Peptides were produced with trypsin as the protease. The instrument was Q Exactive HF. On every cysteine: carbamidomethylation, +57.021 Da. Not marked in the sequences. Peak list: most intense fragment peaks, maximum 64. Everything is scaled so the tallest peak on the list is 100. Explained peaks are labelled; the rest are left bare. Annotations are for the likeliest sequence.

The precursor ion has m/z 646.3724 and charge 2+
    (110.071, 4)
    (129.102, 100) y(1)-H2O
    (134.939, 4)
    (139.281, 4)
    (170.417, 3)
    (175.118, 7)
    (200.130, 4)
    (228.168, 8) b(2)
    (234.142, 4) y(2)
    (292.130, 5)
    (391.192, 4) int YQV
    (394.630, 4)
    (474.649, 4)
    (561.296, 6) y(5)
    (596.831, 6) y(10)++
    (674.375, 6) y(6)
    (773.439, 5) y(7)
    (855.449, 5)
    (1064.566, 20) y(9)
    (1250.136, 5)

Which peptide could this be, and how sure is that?
VKYQVINNVSK, near certain

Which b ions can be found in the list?
b2.